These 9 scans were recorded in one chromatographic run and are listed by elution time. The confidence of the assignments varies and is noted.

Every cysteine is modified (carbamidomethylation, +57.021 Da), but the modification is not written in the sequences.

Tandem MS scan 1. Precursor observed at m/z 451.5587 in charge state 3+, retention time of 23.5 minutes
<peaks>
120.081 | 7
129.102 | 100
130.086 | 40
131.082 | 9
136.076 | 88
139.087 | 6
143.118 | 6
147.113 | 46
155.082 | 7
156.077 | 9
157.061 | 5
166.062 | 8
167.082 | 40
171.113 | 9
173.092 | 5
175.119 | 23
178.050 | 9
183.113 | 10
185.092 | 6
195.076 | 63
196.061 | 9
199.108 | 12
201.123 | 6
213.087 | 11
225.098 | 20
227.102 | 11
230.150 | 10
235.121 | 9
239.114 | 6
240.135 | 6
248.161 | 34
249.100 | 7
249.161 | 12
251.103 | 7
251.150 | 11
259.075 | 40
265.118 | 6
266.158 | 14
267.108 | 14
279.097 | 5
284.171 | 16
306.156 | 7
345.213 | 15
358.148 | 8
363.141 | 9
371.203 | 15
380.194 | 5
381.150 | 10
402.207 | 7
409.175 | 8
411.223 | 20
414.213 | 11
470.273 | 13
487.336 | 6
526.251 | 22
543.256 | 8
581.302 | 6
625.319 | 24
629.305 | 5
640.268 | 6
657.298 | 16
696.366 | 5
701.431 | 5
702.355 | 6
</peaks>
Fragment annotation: 147.113 -> y1, 284.171 -> y2, 371.203 -> y3, 470.273 -> y4, 696.366 -> y6, 414.213 -> b3, 543.256 -> b4, 657.298 -> b5, 129.102 -> y1-18, 130.086 -> y1-17, 581.302 -> y5-18, 640.268 -> b5-17, 249.161 -> a2, 629.305 -> a5, 363.141 -> int(HEN-18), 380.194 -> int(LHE), 381.150 -> int(HEN), 136.076 -> immonium Y
Top candidate: YLHENPEVSHK, 0.99

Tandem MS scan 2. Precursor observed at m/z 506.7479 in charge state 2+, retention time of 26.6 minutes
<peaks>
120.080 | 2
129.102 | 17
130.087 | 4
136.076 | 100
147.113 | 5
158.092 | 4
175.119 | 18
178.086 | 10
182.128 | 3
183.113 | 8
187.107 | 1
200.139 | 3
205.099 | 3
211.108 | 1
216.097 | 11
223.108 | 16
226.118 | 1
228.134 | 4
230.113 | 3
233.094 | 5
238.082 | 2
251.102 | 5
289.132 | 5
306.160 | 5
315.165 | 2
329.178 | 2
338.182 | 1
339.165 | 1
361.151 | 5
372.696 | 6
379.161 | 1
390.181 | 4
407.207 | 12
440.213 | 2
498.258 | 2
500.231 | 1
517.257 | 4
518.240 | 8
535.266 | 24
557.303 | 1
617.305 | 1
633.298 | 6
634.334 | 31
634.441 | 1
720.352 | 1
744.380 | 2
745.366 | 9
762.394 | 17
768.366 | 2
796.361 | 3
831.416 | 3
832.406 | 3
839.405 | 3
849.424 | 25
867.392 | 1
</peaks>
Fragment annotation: 175.119 -> y1, 306.160 -> y2, 407.207 -> y3, 535.266 -> y4, 634.334 -> y5, 762.394 -> y6, 849.424 -> y7, 251.102 -> b2, 379.161 -> b3, 158.092 -> y1-17, 289.132 -> y2-17, 390.181 -> y3-17, 517.257 -> y4-18, 518.240 -> y4-17, 617.305 -> y5-17, 744.380 -> y6-18, 745.366 -> y6-17, 372.696 -> y6-18^2, 831.416 -> y7-18, 832.406 -> y7-17, 233.094 -> b2-18, 361.151 -> b3-18, 223.108 -> a2, 200.139 -> int(QV-28), 216.097 -> int(SQ), 228.134 -> int(QV), 230.113 -> int(QT), 315.165 -> int(SQV), 136.076 -> immonium Y
Top candidate: YSQVQTMR, 0.99

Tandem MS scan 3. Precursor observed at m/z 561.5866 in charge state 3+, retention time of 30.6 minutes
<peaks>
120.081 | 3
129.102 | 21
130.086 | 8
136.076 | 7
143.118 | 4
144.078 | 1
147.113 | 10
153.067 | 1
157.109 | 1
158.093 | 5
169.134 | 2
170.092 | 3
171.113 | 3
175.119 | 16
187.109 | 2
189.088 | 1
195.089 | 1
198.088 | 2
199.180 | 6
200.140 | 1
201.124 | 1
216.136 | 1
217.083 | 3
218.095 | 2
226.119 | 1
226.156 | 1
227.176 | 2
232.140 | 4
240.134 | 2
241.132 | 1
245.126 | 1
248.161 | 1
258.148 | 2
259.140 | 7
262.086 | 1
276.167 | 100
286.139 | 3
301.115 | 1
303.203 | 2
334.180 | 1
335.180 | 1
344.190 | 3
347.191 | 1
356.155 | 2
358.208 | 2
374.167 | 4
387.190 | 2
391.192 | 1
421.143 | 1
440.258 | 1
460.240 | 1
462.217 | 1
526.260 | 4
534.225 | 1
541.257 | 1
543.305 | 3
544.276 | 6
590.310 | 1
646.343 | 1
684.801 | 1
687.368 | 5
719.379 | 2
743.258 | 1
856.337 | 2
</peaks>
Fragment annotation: 147.113 -> y1, 347.191 -> y3, 462.217 -> y4, 590.310 -> y5, 687.368 -> y6, 344.190 -> y6^2, 227.176 -> b2, 129.102 -> y1-18, 130.086 -> y1-17, 258.148 -> y2-18, 335.180 -> y6-18^2, 199.180 -> a2
Top candidate: IIM(ox)NMM(ox)DDPKDAEK, 0.35 / IIMNM(ox)M(ox)DDPKDAEK, 0.35 / IIM(ox)NM(ox)MDDPKDAEK, 0.20
Localization is not certain.

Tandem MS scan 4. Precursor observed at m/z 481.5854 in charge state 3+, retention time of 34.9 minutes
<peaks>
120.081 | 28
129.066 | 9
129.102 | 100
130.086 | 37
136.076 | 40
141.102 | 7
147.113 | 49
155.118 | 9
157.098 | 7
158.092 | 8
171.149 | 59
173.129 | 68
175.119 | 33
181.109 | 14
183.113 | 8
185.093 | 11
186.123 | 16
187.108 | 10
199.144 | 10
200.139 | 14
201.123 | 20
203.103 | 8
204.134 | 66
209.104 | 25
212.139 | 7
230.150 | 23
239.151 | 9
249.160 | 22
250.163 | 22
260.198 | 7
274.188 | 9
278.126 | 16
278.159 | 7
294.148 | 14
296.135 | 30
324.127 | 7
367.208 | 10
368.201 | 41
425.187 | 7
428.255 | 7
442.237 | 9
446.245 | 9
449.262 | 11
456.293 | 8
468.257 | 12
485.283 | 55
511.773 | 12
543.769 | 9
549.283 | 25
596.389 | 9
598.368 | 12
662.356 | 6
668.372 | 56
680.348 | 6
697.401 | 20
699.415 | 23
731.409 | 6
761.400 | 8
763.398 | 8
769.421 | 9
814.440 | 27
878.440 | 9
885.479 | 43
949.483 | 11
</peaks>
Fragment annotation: 175.119 -> y1, 274.188 -> y2, 549.283 -> y5, 662.356 -> y6, 878.440 -> y8, 949.483 -> y9, 543.769 -> y10^2, 199.144 -> b2, 680.348 -> b7, 511.773 -> b11^2, 158.092 -> y1-17, 485.283 -> y5-64, 598.368 -> y6-64, 699.415 -> y7-64, 814.440 -> y8-64, 885.479 -> y9-64, 171.149 -> a2
Top candidate: VVSAHADTLGAM(ox)VR, 0.99

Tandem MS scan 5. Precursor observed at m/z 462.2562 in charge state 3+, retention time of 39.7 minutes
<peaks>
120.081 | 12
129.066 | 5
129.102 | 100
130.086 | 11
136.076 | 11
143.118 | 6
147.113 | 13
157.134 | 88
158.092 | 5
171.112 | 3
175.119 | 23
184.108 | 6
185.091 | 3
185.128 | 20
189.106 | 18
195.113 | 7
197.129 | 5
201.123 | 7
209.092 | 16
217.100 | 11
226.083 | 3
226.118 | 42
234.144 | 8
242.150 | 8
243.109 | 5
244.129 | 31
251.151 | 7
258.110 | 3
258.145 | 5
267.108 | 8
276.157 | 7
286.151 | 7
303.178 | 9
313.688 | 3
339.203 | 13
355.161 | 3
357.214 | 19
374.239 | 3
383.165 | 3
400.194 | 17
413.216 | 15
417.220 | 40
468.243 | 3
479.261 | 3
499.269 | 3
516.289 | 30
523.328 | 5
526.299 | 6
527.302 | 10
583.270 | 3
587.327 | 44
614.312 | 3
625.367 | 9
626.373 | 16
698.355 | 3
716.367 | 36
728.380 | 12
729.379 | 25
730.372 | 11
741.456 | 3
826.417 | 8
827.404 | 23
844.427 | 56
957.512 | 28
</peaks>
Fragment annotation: 175.119 -> y1, 303.178 -> y2, 417.220 -> y3, 516.289 -> y4, 587.327 -> y5, 716.367 -> y6, 844.427 -> y7, 957.512 -> y8, 479.261 -> y8^2, 185.128 -> b2, 158.092 -> y1-17, 286.151 -> y2-17, 400.194 -> y3-17, 698.355 -> y6-18, 826.417 -> y7-18, 827.404 -> y7-17, 523.328 -> b5-18, 157.134 -> a2, 143.118 -> int(AV-28), 171.112 -> int(AV), 242.150 -> int(IQ), 243.109 -> int(NQ), 244.129 -> int(DK), 258.110 -> int(QE), 357.214 -> int(LDK), 413.216 -> int(AVNQ)
Top candidate: ALDKIQEAVNQR, 0.99

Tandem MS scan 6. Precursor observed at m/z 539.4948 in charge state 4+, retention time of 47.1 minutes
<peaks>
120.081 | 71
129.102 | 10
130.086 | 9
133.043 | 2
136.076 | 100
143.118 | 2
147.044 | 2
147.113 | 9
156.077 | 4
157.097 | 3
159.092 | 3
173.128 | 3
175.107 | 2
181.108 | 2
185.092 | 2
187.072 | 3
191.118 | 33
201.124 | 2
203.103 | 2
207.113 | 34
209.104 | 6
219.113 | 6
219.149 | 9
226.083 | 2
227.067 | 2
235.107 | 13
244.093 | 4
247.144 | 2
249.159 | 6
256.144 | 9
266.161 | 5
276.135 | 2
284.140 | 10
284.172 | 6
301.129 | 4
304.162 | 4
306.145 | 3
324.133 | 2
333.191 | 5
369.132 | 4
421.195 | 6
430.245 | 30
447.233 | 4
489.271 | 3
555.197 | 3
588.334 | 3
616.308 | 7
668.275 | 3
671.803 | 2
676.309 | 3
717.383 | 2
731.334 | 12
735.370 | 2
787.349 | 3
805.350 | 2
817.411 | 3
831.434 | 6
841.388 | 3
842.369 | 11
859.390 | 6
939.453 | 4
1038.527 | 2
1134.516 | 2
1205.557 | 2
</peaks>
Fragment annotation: 147.113 -> y1, 284.172 -> y2, 447.233 -> y3, 676.309 -> y5, 805.350 -> y6, 1134.516 -> y9, 1205.557 -> y10, 671.803 -> y11^2, 787.349 -> y13^2, 235.107 -> b2, 306.145 -> b3, 129.102 -> y1-18, 130.086 -> y1-17, 266.161 -> y2-18, 731.334 -> b13-18^2, 207.113 -> a2, 324.133 -> int(HAD), 369.132 -> int(CAH), 133.043 -> immonium C(cam), 136.076 -> immonium Y
Top candidate: YAAYICAHADLTENDYHK, 0.99

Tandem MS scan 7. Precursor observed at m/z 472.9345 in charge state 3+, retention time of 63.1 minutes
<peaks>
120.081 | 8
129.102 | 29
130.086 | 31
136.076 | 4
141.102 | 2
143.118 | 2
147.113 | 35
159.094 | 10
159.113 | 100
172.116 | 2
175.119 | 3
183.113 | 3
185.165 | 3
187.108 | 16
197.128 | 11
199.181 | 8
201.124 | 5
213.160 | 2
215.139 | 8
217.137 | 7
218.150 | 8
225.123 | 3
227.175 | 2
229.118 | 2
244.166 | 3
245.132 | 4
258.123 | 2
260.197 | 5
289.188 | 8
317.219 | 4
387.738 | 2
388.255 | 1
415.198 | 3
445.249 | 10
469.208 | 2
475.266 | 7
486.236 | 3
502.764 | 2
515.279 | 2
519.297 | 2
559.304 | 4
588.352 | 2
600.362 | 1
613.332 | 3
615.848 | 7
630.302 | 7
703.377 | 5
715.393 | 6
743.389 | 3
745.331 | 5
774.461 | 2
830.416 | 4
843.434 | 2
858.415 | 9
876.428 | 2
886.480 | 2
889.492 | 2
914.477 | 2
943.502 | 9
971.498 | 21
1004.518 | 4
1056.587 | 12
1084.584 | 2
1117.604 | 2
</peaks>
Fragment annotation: 147.113 -> y1, 260.197 -> y2, 317.219 -> y3, 159.113 -> y3^2, 388.255 -> y4, 519.297 -> y5, 774.461 -> y7, 387.738 -> y7^2, 889.492 -> y8, 445.249 -> y8^2, 1004.518 -> y9, 502.764 -> y9^2, 1117.604 -> y10, 559.304 -> y10^2, 615.848 -> y11^2, 187.108 -> b2, 515.279 -> b9^2, 129.102 -> y1-18, 130.086 -> y1-17, 185.165 -> int(VL-28), 199.181 -> int(LL-28), 201.124 -> int(LD-28), 213.160 -> int(VL), 227.175 -> int(LL), 229.118 -> int(LD)
Top candidate: SVLLDDRVMAGIK, 0.99

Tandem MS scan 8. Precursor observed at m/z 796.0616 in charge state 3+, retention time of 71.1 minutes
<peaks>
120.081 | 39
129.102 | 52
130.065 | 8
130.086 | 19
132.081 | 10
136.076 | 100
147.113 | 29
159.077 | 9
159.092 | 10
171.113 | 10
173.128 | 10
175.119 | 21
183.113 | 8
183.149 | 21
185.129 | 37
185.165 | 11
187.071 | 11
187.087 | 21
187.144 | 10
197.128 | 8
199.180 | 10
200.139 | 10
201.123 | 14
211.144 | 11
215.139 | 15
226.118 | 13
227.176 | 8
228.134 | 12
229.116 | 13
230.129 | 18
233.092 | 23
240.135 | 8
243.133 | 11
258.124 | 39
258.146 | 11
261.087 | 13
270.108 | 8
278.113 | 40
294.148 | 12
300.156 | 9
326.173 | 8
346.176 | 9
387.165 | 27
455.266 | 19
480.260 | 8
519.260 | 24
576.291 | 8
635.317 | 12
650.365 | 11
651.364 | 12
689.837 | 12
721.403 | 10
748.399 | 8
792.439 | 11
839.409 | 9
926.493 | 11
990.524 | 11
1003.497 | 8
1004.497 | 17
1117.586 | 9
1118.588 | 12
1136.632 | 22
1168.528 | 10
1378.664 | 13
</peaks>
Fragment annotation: 147.113 -> y1, 926.493 -> y8, 1136.632 -> y10, 278.113 -> b2, 129.102 -> y1-18, 130.086 -> y1-17, 258.146 -> y2-18, 261.087 -> b2-17, 300.156 -> int(LDA), 635.317 -> int(PLTHAD), 136.076 -> immonium Y
Top candidate: YNLDASLGETGEPLTHADIIEK, 0.60

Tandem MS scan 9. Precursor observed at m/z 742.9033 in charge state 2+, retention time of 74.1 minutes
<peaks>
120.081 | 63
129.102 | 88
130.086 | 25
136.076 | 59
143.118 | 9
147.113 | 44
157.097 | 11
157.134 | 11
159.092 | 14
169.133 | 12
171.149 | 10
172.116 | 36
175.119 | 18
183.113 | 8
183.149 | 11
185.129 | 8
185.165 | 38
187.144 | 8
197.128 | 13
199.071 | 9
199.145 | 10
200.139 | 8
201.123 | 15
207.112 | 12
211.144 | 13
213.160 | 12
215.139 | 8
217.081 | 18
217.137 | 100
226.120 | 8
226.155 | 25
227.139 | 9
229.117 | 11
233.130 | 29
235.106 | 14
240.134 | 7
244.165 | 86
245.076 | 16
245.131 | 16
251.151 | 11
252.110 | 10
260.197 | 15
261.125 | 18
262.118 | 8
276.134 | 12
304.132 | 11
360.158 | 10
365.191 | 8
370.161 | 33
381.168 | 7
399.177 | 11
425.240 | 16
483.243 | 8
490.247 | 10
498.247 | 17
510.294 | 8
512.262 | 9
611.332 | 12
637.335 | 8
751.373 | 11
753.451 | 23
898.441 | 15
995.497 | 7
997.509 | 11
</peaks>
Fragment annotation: 147.113 -> y1, 244.165 -> y2, 245.131 -> b2, 360.158 -> b3, 995.497 -> b9, 498.247 -> b9^2, 129.102 -> y1-18, 130.086 -> y1-17, 226.155 -> y2-18, 227.139 -> y2-17, 217.137 -> a2, 365.191 -> int(LHN), 399.177 -> int(HNF), 512.262 -> int(LHNF), 120.081 -> immonium F
Top candidate: MIDTGILHNFVPK, 0.90

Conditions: In terms of species, the sample is from Treponema denticola ATCC 35405. Conditions of this sample: strain: ATCC 35405. The digesting enzyme was trypsin. Acquisition instrument: Q Exactive.